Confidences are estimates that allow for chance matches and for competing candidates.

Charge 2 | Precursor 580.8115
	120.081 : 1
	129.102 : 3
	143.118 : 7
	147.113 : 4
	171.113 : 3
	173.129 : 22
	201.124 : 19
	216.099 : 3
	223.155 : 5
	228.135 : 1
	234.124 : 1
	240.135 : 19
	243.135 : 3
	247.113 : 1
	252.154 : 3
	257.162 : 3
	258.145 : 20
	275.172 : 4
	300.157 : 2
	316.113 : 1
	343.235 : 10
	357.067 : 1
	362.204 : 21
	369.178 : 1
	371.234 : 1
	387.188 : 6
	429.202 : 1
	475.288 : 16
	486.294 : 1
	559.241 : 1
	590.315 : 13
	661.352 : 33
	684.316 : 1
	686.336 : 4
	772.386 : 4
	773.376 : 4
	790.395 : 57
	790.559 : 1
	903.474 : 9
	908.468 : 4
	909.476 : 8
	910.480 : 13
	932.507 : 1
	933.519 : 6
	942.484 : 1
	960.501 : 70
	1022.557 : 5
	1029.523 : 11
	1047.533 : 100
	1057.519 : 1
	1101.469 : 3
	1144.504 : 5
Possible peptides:
  ISGLEADLSQK	99%
Elemental formula: C49H85N13O19; Theoretical neutral mass: 1159.6085 Da; Mass error: -0.0 ppm; Cleavages seen: 10 of 10; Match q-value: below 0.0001; Precursor neutral mass: 1159.608 Da; Stretches of unproven order: none
Annotation:
147.11,y1
275.17,y2
362.20,y3
475.29,y4
590.32,y5
661.35,y6
790.40,y7
903.47,y8
960.50,y9
1047.53,y10
201.12,b2
258.15,b3
371.23,b4
686.34,b7
129.10,y1-H2O
257.16,y2-H2O
772.39,y7-H2O
387.19,y7-NH3++
942.48,y9-H2O
1029.52,y10-H2O
240.14,b3-H2O
173.13,a2
343.24,a4
143.12,internal GL-CO
171.11,internal GL
216.10,internal SQ
243.14,internal LE
300.16,internal GLE
316.11,internal EAD
429.20,internal LEAD

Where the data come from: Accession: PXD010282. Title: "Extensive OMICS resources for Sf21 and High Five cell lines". The study covers Spodoptera frugiperda and Trichoplusia ni. Experimental condition: strain: High Five; material: cells; extract: tryptic peptides, high pH reversed-phase prefractionated; method: MaxQuant Andromeda peak list, HCD FTMS. Enzyme: trypsin. Where isotope peaks gave a fragment's charge, it was converted to its singly charged m/z.